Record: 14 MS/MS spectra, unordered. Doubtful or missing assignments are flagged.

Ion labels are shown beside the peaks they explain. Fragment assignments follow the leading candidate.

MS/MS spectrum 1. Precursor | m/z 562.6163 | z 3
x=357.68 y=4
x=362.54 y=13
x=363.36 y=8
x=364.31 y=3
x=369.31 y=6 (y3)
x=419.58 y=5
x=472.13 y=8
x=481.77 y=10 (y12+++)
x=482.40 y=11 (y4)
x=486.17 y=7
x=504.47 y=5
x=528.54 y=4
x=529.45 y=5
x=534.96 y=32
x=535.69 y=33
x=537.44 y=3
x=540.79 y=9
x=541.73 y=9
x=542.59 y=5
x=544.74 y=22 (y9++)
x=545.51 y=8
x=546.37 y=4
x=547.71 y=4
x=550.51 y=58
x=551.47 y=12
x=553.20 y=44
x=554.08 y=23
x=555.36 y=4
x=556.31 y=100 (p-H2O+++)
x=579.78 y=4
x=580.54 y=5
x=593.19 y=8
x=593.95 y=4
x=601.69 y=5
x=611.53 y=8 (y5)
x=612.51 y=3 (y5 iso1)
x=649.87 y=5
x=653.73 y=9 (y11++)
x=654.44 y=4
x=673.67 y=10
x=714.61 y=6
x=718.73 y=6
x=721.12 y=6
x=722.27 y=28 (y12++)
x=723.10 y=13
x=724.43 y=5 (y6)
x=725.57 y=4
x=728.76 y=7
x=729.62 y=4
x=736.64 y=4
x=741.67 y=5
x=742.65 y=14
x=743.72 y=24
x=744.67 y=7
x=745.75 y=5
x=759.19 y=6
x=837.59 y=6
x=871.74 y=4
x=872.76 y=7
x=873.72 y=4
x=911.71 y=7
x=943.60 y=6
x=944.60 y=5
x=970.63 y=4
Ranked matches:
1) QLHFAM[+15.9949]TDLELHGR at M+2 (0.99)
Chemical formula: C73H114N22O22S | Backbone bonds with an ion: 7 of 13

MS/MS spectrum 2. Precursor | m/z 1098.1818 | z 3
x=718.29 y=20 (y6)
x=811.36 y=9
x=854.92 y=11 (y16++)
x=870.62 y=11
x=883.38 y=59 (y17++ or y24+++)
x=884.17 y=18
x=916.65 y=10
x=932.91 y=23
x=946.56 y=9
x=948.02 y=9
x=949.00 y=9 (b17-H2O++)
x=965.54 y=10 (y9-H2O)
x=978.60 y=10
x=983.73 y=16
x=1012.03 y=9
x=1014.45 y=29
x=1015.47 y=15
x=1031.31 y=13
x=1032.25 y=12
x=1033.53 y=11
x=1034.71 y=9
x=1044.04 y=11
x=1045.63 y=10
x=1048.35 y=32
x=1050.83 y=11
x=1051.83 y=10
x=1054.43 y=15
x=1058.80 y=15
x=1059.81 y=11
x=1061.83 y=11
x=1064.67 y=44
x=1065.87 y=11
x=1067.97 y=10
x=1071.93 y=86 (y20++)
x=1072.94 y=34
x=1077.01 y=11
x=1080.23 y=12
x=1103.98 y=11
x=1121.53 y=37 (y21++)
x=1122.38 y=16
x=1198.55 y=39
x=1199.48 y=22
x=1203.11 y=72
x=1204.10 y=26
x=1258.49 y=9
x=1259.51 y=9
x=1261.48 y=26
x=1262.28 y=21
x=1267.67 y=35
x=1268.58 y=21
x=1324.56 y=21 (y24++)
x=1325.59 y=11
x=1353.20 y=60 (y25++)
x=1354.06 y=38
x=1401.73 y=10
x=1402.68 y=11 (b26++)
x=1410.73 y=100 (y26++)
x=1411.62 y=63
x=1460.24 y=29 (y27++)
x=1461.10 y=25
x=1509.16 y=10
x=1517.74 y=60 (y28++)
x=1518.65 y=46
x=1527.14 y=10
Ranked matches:
1) AWDVDGN[+0.9840]EYVDYVGSWGPAIIGHADDEVLK at M+1 (0.80)

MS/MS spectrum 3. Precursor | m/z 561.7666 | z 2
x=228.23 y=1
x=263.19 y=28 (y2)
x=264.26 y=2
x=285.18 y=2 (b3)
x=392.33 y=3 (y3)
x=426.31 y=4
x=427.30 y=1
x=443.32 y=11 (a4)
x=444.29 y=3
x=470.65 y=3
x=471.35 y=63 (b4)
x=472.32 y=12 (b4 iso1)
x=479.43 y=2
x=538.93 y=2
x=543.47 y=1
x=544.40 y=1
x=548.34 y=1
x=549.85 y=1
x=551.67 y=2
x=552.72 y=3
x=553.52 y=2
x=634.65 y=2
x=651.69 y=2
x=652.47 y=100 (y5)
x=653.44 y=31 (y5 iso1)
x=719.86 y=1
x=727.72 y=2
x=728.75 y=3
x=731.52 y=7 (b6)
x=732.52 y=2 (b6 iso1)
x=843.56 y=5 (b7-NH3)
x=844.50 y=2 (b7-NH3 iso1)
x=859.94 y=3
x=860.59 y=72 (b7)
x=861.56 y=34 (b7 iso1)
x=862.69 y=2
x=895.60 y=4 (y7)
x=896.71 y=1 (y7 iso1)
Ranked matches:
1) NLGWPYEPF (0.99)
Chemical formula: C56H71N11O14 | Precursor error: +0.4 ppm | Backbone bonds with an ion: 5 of 8

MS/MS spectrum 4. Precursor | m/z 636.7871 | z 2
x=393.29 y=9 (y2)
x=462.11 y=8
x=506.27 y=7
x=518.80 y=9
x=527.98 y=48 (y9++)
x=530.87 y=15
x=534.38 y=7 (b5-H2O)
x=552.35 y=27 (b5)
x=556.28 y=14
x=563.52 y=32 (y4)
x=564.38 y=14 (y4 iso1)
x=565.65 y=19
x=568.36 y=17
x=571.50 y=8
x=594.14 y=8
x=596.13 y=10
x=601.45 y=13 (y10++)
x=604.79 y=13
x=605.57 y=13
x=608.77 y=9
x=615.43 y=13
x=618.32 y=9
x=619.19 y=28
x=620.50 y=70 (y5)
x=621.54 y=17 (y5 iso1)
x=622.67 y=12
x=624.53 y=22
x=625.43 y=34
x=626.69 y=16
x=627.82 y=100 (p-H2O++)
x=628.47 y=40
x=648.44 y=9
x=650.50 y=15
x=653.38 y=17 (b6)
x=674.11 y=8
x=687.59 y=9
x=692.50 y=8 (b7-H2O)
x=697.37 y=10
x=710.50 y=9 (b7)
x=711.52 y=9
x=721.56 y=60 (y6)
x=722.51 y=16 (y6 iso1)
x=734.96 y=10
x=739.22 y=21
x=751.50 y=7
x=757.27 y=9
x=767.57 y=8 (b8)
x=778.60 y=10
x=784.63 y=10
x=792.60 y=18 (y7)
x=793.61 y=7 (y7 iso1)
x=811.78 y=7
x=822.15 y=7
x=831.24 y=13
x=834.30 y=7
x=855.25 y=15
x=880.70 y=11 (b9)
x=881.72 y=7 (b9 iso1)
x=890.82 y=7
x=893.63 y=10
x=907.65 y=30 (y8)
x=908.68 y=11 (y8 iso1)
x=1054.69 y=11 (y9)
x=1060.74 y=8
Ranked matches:
1) AFM[+15.9949]DATGGLW[+31.9898]R (0.90)
Chemical formula: C55H81N15O18S | Precursor error: -0.6 ppm | Backbone bonds with an ion: 9 of 10 | Protein: NAD(P)H dehydrogenase (quinone) (SELMODRAFT_151339, D8RPY6) | Location: 91-101

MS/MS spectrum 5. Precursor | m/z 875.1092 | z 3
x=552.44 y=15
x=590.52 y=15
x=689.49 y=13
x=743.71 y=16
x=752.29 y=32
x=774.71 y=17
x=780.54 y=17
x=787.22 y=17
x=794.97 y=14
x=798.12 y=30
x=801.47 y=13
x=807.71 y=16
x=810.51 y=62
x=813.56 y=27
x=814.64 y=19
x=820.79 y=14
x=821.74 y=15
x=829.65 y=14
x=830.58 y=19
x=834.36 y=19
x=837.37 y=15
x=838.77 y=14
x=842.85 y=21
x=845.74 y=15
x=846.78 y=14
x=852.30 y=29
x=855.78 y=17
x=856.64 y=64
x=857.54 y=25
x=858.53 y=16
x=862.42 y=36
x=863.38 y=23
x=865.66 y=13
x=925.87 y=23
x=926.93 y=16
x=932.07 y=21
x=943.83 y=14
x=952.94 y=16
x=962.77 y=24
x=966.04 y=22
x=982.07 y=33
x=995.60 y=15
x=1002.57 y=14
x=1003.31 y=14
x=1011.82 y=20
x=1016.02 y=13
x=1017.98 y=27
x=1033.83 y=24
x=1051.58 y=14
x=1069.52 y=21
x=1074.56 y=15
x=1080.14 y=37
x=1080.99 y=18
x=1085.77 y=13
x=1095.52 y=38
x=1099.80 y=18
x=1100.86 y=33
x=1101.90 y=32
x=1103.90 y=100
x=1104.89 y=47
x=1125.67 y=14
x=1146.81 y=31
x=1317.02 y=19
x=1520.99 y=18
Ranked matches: no confident match

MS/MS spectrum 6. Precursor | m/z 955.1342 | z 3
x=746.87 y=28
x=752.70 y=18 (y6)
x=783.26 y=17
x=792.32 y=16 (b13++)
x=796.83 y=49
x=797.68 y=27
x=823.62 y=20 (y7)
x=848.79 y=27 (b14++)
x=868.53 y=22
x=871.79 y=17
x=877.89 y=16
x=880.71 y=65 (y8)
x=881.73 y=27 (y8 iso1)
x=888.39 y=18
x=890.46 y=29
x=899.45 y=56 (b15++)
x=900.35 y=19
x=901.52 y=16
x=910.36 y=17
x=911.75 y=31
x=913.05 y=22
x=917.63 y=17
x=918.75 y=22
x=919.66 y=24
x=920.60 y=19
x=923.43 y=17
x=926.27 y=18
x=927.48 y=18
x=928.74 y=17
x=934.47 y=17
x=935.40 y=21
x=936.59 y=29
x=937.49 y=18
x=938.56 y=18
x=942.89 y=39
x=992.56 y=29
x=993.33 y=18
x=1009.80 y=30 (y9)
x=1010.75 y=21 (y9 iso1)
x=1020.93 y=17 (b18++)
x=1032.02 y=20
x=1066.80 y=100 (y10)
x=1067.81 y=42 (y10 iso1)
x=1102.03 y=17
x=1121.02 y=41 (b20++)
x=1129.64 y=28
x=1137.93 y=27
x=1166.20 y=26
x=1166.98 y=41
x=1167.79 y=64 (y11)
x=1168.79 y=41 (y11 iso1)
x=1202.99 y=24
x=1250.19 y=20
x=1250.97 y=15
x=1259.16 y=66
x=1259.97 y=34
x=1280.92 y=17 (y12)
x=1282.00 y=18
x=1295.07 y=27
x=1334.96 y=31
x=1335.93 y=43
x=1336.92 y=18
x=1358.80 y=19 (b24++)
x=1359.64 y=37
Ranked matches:
1) LMWKPEFVTDYTAITGEGAEYIAEK at M+1 (0.80)

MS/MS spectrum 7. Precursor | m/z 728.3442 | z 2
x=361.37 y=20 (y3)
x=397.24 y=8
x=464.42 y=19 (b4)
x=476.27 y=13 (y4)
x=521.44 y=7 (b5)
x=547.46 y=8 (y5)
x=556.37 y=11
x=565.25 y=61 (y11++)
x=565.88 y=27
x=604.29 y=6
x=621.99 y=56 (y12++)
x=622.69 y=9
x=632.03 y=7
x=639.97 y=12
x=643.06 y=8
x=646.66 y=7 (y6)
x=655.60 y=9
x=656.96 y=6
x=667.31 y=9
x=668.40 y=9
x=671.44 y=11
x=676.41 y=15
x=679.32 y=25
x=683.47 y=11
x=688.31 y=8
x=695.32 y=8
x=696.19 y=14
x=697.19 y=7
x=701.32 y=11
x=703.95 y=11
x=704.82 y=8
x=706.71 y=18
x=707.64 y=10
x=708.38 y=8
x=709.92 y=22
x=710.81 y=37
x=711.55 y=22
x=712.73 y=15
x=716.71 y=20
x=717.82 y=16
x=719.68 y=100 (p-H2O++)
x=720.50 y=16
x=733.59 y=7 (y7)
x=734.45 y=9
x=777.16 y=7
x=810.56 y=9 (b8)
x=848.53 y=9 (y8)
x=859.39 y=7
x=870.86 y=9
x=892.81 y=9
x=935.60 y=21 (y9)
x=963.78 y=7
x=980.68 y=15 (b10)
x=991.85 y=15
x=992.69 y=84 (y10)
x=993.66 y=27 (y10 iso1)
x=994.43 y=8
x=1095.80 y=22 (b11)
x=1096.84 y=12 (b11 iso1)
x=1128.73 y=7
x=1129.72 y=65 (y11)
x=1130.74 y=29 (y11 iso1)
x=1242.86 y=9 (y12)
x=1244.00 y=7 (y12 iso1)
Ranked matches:
1) NVIHGSDSVAN[+0.9840]GER (0.98)
Chemical formula: C58H94N20O24 | Precursor error: -0.8 ppm | Backbone bonds with an ion: 10 of 13

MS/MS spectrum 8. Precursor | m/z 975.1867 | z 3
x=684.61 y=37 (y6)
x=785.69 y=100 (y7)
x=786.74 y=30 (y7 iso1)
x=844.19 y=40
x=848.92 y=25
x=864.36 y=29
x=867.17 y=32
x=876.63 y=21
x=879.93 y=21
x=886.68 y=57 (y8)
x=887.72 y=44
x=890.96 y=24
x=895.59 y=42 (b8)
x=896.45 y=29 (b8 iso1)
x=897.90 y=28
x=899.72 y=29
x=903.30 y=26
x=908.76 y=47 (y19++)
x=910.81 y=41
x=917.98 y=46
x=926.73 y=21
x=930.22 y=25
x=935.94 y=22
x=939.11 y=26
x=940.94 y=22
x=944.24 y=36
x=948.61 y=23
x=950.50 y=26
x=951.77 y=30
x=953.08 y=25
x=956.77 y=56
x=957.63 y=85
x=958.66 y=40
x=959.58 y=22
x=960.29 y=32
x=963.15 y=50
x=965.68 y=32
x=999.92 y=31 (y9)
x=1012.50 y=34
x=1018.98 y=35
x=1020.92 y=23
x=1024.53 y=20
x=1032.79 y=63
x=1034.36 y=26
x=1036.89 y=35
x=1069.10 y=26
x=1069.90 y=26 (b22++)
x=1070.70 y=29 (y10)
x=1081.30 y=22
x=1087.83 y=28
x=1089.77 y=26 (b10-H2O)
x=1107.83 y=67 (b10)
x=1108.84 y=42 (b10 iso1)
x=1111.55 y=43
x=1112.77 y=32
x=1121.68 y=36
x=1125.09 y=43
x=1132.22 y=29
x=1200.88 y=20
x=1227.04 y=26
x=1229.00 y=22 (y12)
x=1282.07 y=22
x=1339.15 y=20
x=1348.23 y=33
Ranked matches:
1) DLYDSETALVGAFAGALTGALTTPLDVIK at M+1 (0.90)
Chemical formula: C132H212N30O44 | Backbone bonds with an ion: 8 of 28

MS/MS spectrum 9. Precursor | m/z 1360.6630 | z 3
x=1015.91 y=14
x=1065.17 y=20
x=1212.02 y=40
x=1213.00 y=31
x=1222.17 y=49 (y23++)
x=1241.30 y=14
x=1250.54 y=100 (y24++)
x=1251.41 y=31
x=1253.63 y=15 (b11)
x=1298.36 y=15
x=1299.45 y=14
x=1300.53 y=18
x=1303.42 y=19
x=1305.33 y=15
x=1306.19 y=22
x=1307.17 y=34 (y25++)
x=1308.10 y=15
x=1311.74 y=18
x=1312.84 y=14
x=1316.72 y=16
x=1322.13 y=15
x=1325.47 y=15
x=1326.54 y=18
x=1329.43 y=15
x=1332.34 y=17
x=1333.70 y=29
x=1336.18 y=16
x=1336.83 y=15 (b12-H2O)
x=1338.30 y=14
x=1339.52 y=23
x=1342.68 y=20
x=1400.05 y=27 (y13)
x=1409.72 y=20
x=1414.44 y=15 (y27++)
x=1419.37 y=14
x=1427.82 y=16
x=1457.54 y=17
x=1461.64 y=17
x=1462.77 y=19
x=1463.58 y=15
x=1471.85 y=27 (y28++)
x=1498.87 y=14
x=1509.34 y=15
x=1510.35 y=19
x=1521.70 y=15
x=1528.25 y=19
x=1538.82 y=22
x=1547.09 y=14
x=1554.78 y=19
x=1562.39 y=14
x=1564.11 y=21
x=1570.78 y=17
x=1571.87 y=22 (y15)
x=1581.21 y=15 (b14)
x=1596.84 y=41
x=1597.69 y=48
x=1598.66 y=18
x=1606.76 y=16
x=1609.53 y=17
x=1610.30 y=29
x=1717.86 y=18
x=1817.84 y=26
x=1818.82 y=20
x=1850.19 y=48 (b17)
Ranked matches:
1) NPAYSDTLYIDTLIGPDTVNTM[+15.9949]PGN[+0.9840]ALEAFVDHGTLAR (0.35)
2) NPAYSDTLYIDTLIGPDTVN[+0.9840]TM[+15.9949]PGNALEAFVDHGTLAR (0.30)
The peaks do not settle the modification site.

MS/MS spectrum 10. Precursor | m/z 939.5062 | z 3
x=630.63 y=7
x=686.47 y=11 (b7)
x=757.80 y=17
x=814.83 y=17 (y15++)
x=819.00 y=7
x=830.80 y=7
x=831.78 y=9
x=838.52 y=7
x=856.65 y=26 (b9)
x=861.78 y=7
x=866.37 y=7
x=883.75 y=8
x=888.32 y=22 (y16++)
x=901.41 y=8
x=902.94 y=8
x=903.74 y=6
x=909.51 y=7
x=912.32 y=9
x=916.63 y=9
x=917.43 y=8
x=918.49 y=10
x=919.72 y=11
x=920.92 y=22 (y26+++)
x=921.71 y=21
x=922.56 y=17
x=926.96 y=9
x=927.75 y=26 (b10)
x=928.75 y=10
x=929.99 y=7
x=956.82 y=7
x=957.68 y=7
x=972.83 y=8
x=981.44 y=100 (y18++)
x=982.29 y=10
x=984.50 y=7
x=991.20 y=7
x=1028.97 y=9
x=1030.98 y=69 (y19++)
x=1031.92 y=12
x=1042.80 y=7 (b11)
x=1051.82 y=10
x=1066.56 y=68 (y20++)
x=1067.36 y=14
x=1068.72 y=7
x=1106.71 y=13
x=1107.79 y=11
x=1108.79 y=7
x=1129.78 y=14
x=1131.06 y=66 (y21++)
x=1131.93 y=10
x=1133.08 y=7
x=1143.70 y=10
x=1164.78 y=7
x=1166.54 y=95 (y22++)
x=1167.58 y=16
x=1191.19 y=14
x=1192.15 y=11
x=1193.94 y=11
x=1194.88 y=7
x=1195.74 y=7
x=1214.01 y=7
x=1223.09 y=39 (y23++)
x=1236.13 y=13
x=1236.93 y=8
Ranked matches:
1) GSDILAEAVADFINEDVQ[+0.9840]LIVLGTGKK (0.45)
2) GSDILAEAVADFIN[+0.9840]EDVQLIVLGTGKK (0.35)
The peaks do not settle the modification site.

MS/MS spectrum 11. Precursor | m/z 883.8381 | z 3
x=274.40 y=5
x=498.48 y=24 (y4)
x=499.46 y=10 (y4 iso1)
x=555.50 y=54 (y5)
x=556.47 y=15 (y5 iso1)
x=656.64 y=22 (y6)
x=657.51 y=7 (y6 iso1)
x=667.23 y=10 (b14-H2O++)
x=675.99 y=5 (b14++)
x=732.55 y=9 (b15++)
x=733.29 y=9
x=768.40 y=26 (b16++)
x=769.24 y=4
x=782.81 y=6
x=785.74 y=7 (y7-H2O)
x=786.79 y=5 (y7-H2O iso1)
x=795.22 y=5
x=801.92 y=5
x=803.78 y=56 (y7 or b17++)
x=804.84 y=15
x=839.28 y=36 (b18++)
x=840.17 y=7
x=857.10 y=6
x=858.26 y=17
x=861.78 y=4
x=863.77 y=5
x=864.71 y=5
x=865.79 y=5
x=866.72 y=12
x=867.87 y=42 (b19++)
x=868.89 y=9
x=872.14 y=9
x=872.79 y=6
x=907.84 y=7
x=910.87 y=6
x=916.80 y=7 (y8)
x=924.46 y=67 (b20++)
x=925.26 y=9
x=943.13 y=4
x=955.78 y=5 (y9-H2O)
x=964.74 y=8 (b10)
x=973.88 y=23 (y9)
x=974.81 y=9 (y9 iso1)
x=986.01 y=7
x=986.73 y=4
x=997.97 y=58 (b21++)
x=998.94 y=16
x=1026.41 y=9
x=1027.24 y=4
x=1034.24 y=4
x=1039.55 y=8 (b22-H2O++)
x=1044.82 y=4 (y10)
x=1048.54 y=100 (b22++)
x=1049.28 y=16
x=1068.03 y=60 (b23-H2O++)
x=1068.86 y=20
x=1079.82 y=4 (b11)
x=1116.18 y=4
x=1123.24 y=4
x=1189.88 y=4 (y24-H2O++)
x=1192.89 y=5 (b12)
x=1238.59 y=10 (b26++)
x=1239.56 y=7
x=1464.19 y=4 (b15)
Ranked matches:
1) PGVAIGEQVLDLSAIAAAGLFTGPLLR (0.90)
Chemical formula: C121H201N31O35 | Precursor error: +0.9 ppm | Backbone bonds with an ion: 14 of 26 | Protein: Fumarylacetoacetase (SELMODRAFT_172914, D8RN86) | Location: 40-66

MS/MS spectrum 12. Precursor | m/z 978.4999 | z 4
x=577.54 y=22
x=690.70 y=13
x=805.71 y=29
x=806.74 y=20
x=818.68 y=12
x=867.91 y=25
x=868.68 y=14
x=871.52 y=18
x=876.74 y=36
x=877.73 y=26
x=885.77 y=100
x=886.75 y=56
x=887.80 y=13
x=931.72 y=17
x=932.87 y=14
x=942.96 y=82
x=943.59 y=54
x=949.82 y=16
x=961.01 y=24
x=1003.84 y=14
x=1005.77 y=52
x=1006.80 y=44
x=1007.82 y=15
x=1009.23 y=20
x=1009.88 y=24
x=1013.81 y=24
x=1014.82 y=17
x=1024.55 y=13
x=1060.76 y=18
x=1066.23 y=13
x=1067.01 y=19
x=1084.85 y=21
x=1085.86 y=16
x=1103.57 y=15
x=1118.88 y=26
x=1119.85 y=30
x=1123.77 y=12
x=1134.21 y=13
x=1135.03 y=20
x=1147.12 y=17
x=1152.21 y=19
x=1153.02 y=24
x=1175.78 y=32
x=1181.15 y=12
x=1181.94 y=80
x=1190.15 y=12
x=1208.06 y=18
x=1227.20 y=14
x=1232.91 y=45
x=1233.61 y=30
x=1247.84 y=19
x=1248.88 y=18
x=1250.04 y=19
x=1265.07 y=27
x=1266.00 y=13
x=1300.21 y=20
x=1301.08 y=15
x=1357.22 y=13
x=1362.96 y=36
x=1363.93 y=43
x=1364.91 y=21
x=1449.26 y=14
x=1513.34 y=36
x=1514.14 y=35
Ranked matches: unassigned

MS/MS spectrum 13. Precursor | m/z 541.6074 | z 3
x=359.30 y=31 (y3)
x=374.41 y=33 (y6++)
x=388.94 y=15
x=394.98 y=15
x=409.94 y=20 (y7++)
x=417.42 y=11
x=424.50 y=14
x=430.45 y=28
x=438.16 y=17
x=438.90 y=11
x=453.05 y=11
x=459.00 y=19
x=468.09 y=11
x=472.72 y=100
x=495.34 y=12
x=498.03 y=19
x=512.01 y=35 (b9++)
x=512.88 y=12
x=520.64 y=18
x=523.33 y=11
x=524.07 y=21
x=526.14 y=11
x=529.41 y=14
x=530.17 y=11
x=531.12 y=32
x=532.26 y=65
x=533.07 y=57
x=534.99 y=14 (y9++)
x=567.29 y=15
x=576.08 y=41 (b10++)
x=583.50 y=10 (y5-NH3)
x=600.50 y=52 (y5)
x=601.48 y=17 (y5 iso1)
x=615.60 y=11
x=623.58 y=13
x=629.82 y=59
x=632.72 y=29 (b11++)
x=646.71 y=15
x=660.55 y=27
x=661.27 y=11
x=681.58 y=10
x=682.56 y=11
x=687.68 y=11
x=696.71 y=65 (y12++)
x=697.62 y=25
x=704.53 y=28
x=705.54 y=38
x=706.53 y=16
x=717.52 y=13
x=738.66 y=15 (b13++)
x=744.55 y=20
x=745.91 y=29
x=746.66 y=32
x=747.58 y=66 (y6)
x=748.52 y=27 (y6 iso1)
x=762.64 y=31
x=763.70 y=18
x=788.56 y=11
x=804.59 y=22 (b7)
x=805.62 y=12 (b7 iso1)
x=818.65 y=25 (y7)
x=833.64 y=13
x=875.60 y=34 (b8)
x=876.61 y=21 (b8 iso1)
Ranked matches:
1) MVVHSSYAFQIPDK at M+1 (0.99)
Chemical formula: C74H112N18O21S | Backbone bonds with an ion: 8 of 13 | Protein: Enoyl reductase (ER) domain-containing protein (SELMODRAFT_267688, D8RS05) | Location: 136-149

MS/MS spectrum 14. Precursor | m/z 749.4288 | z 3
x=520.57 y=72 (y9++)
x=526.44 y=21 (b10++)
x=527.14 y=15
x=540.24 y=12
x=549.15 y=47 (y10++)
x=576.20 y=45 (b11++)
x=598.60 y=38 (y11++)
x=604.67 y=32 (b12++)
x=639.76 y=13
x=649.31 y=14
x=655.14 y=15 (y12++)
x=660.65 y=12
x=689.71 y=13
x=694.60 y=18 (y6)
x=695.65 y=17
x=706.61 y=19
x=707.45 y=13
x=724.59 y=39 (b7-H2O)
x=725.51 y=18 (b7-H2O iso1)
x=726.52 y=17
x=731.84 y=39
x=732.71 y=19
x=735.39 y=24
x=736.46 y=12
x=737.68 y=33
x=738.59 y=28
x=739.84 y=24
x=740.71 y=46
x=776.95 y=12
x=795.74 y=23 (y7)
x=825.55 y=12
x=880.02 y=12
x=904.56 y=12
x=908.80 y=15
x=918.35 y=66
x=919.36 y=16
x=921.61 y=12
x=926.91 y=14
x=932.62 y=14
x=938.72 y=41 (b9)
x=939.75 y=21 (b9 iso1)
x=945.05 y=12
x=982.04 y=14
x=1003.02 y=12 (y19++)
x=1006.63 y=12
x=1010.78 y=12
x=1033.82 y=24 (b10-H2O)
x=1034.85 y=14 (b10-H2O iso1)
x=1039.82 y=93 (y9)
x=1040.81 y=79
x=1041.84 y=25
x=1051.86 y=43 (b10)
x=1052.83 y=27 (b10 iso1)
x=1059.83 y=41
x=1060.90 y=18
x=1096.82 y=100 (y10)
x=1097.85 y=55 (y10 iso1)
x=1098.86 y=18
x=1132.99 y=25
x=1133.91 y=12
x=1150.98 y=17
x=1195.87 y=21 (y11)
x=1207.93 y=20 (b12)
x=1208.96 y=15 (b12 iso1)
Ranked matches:
1) ELGIETVPVLVGPFTYLSLAK (0.90)
Chemical formula: C107H172N22O30 | Precursor error: +1.6 ppm | Backbone bonds with an ion: 7 of 20

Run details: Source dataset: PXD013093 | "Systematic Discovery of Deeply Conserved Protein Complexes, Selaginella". The material is from Selaginella moellendorffii. Enzyme: trypsin. The experiment used Orbitrap Fusion Lumos as its mass spectrometer. The fragment scans are low resolution (about ±0.5 m/z).